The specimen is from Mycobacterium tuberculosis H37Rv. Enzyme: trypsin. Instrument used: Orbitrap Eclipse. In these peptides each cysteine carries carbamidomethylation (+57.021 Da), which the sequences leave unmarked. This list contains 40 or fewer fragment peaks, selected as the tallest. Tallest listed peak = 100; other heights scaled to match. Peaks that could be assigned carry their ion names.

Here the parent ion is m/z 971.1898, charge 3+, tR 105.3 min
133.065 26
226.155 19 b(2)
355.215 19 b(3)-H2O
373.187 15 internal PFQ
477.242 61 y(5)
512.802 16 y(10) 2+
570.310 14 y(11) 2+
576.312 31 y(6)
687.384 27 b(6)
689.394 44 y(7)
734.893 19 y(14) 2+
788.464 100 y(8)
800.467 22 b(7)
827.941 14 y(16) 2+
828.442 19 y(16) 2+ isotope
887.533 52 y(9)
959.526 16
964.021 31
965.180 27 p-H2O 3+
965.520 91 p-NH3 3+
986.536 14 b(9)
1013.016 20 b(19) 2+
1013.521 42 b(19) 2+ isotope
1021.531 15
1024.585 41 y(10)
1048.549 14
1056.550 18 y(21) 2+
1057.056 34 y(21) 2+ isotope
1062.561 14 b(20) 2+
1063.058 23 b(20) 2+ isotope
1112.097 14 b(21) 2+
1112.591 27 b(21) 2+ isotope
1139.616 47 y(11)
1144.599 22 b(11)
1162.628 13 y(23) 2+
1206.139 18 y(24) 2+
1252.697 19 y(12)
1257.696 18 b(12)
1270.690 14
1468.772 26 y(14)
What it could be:
1) KPFQSVIADTGISVSEIDHVVLVGGSTR (prob. 0.99)
PTMs: none
Calculated mass: 2910.5451 Da
Bond coverage: 17 of 27
Source protein: Chaperone protein DnaK (dnaK, P9WMJ9)
Location: 291-318
Organism: Mycobacterium tuberculosis
Observed mass: 2910.548 Da